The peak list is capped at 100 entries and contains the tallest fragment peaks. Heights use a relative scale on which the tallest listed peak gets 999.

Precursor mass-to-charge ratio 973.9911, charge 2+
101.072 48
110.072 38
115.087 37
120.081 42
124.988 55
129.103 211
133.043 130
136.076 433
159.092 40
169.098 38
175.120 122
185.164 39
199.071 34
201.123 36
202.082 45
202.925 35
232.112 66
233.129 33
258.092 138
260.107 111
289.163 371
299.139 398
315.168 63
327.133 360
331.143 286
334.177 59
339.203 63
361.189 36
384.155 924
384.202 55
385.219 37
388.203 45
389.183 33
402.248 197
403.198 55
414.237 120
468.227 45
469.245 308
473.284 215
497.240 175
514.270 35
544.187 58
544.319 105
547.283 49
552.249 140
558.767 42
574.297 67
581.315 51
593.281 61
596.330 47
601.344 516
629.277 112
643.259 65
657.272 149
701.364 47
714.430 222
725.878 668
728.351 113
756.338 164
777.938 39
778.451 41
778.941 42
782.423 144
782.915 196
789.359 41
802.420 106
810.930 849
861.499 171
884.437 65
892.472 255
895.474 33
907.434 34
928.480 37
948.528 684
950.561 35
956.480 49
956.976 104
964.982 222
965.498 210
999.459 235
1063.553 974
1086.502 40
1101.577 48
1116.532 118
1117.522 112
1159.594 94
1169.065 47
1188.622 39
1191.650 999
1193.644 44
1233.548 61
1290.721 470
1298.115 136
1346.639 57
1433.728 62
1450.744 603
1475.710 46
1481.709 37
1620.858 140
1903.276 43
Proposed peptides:
1. YYGIC(cam)VKDSFLGAALGGR | high, 99%
PTMs: carbamidomethylation on C5; Calculated monoisotopic mass: 1945.9720 Da; Bond coverage: 16 of 17; Species: Homo sapiens
Ion assignments: 1191.650 y12; 1063.553 y11; 384.155 b3; 810.930 y16++; 948.528 y10; 725.878 y14++; 1450.744 y14; 601.344 y7; 1290.721 y13; 136.076 imm. Y; 299.139 a2; 289.163 y3; 327.133 b2; 469.245 a4; 331.143 int GIC(cam); 892.472 y17++; 999.459 b8; 964.982 parent-H2O++; 714.430 y8; 473.284 y5; 402.248 y4; 497.240 b4; 861.499 y9; 756.338 b6; 657.272 b5; 782.423 y15++; 1620.858 y16; 133.043 imm. C(cam); 175.120 y1; 728.351 a6; 629.277 a5; 260.107 int C(cam)V; 802.420 y16-NH3++; 544.319 y6; 232.112 int C(cam)V-CO; 884.437 b7; 1433.728 y14-NH3; 1233.548 b10; 334.177 int YGI; 1346.639 b11; 596.330 y12++; 388.203 int C(cam)VK; 120.081 imm. F; 1086.502 b9; 385.219 y4-NH3

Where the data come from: Derived from Homo sapiens. The sample: strain: HEK293T; medium: DMEM with 10% fetal calf serum and 2 mM glutamine; method: Q Exactive, HCD, label-free. Digestion: trypsin. Fragmentation: HCD.